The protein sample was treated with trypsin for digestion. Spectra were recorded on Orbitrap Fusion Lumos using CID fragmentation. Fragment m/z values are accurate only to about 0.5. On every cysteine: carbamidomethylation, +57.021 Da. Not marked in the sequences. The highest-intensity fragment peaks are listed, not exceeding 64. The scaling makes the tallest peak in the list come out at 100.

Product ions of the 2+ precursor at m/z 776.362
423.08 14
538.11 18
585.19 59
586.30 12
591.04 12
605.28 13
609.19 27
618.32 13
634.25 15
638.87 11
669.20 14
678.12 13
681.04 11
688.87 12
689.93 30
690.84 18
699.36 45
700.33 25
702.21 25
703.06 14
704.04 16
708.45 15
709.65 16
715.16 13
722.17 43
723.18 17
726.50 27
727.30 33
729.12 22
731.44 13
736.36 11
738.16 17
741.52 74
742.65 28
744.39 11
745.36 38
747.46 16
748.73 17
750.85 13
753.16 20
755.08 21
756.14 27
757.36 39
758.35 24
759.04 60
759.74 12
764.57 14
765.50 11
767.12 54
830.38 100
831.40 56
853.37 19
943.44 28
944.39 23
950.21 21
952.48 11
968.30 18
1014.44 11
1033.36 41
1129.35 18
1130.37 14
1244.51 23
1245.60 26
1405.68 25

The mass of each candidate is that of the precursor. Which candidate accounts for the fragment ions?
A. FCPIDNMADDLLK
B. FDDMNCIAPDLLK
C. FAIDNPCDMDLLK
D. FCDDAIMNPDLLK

Answer: D (FCDDAIMNPDLLK). Matched b and y ions per candidate: 4 for A, 3 for B, 2 for C and 14 for D.

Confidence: 99%
Peak annotations: b3+ at 423.08, b4+ at 538.11, y5+ at 585.19, y5+ M+1 at 586.30, b5-H2O+ at 591.04, b5+ at 609.19, y6+ at 699.36, y6+ M+1 at 700.33, b6+ at 722.17, b6+ M+1 at 723.18, precursor-H2O++ at 767.12, y7+ at 830.38, y7+ M+1 at 831.40, b7+ at 853.37, y8+ at 943.44, b8-NH3+ at 950.21, y9+ at 1014.44, y11+ at 1244.51, b12+ at 1405.68